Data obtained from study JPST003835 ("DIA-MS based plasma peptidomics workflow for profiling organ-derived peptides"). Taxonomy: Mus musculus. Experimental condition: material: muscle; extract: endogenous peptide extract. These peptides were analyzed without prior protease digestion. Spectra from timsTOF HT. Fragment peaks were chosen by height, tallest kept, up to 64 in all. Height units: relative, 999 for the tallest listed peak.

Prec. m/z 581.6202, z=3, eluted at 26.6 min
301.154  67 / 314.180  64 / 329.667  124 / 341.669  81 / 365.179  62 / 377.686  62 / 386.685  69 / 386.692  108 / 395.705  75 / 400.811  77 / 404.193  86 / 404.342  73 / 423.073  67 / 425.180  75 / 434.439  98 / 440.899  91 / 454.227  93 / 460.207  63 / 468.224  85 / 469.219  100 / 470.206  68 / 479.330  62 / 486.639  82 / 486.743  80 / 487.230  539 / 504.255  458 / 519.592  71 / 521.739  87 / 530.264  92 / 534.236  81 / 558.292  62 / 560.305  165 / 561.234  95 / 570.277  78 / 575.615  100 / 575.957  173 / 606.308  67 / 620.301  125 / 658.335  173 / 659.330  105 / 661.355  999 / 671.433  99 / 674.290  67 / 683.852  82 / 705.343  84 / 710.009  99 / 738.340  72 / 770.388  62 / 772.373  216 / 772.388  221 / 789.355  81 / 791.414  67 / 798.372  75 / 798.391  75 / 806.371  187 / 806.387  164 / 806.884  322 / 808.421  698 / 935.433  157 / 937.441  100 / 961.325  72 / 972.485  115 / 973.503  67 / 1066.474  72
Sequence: KNFNPGNYFTKGGADL
How sure: very high, 99%
Mods: none; Chemical formula: C79H115N21O24; Theoretical neutral mass: 1741.8424 Da; Matched intensity: 54%; Protein match: Semenoclotin (Q62216); Species: Mus musculus
Annotated peaks: y6+ (560.305) | y7+ (661.355) | y8+ (808.421) | y12++ (620.301) | b4+ (504.255) | b5++ (301.154) | b6+ (658.335) | b6++ (329.667) | b7+ (772.373) | b7++ (386.692) | b8+ (935.433) | b8++ (468.224) | b15++ (806.387) | y8-H2O++ (395.705) | b4-NH3+ (487.230) | b7-H2O++ (377.686) | parent-H2O+++ (575.615) | parent-NH3+++ (575.957) | internal KGGA (314.180) | internal NYF (425.180)